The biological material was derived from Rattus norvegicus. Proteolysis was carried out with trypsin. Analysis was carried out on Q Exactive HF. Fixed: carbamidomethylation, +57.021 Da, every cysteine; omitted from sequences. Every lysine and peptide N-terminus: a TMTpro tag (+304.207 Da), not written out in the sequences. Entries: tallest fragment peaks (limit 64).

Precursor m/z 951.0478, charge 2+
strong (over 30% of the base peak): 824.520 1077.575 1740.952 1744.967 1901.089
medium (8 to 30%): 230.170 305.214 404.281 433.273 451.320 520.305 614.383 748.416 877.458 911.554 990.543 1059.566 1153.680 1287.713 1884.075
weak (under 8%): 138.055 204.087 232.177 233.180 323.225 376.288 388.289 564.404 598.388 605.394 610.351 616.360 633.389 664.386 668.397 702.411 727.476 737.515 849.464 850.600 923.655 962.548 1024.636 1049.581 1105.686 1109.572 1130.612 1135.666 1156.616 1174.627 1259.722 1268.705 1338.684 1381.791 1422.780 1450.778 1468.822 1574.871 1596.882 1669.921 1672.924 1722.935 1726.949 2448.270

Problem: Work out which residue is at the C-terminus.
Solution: Lysine, symbol K.

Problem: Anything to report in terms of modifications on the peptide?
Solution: No, there is none to report.

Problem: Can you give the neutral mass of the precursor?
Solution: By the relation M = (m/z − 1.00728) × 2, M is 1900.081 Da.

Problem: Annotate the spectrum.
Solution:
mz,ion
305.21,intact tag
433.27,b1
451.32,y1
520.31,b2
605.39,a3
614.38,y2
616.36,b3-17
633.39,b3
748.42,b4
824.52,y4
849.46,a5
877.46,b5
911.55,y5
962.55,a6
990.54,b6
1024.64,y6
1049.58,a7
1059.57,b7-18
1077.58,b7
1135.67,y7-18
1153.68,y7
1156.62,b8-18
1174.63,b8
1259.72,a9
1268.71,y8
1287.71,b9
1381.79,y9
1422.78,a10
1450.78,b10
1468.82,y10
1901.09,p

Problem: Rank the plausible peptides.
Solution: {"QSLDELSPIYK": 0.99}

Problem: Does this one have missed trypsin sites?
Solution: No.

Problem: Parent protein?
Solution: DIRAS family GTPase 1 (Diras1, D4A304), residues 92 to 102.

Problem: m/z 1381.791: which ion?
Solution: m/z 1381.791 is due to y9, that is, the last 9 residues (LDELSPIYK), charge 1+.